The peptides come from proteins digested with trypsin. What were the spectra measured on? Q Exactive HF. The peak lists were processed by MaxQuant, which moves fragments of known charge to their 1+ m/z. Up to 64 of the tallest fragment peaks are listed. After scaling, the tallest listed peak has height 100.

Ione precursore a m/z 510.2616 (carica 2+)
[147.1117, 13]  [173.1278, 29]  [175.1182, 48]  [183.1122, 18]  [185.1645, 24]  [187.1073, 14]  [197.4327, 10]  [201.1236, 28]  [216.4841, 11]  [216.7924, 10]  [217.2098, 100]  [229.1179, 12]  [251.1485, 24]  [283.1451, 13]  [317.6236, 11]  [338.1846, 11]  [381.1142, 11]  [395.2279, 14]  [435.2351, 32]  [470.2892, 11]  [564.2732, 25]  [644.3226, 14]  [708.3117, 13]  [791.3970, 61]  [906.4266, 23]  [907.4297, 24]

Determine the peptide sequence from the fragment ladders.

The precursor at m/z 510.2616, charge 2+, has a neutral mass of 1018.509 Da.

y series, read from the C-terminus, beginning at water plus a proton (19.018):
y1 175.1182: +156.1004 = R
y2 338.1846: +163.0664 = Y
y3 435.2351: +97.0505 = P
y4 564.2732: +129.0381 = E
y? 791.3970: +227.1238 = perhaps A + R, or L/I + N, or Q + V (order unknown)
y? 906.4266: +115.0296 = D
Between the last y ion and the whole peptide (MH+): 113.09 = L/I

That gives LD[227.1238 Da]EPYR; these steps do not settle the rest. Mass does not tell L from I, so L stands for either.

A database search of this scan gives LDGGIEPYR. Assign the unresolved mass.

- GGI: calculated 227.127, observed 227.1238
Whole peptide: calculated 1018.508 Da, measured 1018.509.

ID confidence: 99%
Labelled peaks:
mz,ion
175.1182,y1+
338.1846,y2+
435.2351,y3+
564.2732,y4+
791.3970,y7+
906.4266,y8+
229.1179,b2+
201.1236,a2+
907.4297,y8+ iso1